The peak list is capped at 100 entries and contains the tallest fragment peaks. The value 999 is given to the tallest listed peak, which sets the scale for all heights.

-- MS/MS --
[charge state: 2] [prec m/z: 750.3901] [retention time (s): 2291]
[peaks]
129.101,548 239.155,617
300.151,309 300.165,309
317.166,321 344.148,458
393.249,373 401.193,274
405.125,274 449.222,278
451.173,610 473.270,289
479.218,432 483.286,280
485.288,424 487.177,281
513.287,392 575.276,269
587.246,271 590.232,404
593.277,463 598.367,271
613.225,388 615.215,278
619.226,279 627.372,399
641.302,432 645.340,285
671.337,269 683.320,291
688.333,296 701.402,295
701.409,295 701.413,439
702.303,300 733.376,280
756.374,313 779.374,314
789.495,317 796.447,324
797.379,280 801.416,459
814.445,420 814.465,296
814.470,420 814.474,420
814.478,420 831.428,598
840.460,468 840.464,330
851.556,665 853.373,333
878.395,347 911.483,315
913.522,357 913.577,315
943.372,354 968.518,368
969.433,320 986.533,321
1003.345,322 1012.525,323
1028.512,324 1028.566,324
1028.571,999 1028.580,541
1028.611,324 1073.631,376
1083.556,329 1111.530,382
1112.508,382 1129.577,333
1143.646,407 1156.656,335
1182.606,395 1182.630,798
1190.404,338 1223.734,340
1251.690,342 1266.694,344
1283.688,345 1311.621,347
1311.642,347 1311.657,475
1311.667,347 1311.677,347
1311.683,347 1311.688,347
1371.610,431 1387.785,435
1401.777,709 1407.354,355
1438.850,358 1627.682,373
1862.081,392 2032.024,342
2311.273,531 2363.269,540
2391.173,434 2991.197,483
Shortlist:
* DDLQDVIGRAVEIG	highly likely, 90%
Mods: none
Chemical formula: C63H106N18O24
Intensity explained: 16%
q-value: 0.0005
Protein: Deoxyribonuclease TATDN1 (TATDN1, Q6P1N9)
Position in protein: 30-43
Stretches of unproven order: D1-L3, G8-R9, I13-G14
Ion assignments: 1028.57 [y10], 1311.66 [b12], 344.15 [b3], 814.48 [y8], 627.37 [y6-NH3], 1182.61 [b11], 913.52 [y9], 1251.69 [y12-H2O], 1156.66 [y11], 1083.56 [b10], 796.45 [y8-H2O], 1012.53 [b9], 300.15 [y3-H2O], 701.40 [y7], 587.25 [b5]

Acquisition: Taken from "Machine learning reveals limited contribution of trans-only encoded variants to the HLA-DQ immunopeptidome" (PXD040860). The sample derives from Homo sapiens. Experimental condition: run type: fraction series; strain: IHW09090; material: HLA-homozygous B lymphoblastoid cells; medium: RPMI with 15% fetal bovine serum and sodium pyruvate; extract: HLA-DQ-bound peptides (SPVL3 antibody affinity eluate); fraction: RP-HPLC fraction 25. These peptides were analyzed without prior protease digestion. Analysis was carried out on TripleTOF 5600.